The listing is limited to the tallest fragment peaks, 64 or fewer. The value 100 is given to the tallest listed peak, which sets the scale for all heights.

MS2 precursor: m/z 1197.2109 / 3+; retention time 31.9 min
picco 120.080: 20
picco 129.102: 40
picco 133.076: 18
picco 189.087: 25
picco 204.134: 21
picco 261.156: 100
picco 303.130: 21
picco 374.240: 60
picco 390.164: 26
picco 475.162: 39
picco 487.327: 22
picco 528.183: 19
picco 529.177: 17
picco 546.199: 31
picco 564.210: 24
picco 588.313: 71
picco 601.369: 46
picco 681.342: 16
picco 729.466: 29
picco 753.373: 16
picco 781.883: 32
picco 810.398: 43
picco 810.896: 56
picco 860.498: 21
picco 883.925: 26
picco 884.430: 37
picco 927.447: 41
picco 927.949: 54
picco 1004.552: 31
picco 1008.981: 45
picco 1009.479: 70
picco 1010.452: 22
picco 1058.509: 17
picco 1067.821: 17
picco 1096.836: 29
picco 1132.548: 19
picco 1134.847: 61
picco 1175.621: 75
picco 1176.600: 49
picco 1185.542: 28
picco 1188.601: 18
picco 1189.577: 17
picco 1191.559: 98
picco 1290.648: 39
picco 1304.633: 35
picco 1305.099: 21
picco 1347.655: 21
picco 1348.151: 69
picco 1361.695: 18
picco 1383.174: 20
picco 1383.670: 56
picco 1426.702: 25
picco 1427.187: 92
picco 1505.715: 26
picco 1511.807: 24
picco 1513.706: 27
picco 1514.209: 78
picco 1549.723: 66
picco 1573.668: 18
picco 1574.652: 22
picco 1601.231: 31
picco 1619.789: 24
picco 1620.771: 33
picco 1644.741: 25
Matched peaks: imm(F) = 120.080; y1-H2O = 129.102; b2 = 189.087; y2 = 204.134; y3 = 261.156; b3 = 303.130; y4 = 374.240; b4 = 390.164; b5-H2O = 475.162; y5 = 487.327; b6-H2O = 546.199; b6 = 564.210; y12^2 = 588.313; y6 = 601.369; y14^2 = 681.342; y7 = 729.466; y16^2 = 753.373; y17^2 = 781.883; y18^2 = 810.398; y18^2 13C = 810.896; y8 = 860.498; y19^2 = 883.925; y19^2 13C = 884.430; y20^2 = 927.447; y20^2 13C = 927.949; y10 = 1004.552; y21^2 = 1008.981; y21^2 13C = 1009.479; y22^2 = 1058.509; y12 = 1175.621; y13 = 1290.648; y27^2 = 1347.655; y14 = 1361.695; y28^2 = 1383.174; y28^2 13C = 1383.670; y29^2 = 1426.702; y16 = 1505.715; y30^2 = 1513.706; y30^2 13C = 1514.209; b15 = 1573.668; y18 = 1619.789
ID: STNSCAC(+71.04)SASTDKFVYSFGGGSADGNGSMKNLLGGK
How sure: more likely than not

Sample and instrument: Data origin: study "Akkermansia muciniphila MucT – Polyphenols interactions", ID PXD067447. The material is from Akkermansia muciniphila ATCC BAA-835. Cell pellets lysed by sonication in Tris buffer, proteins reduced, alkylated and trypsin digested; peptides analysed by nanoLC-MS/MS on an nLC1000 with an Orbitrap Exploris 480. The peptides result from digestion with trypsin. MS instrument: Orbitrap Exploris 480 | fragmentation: HCD.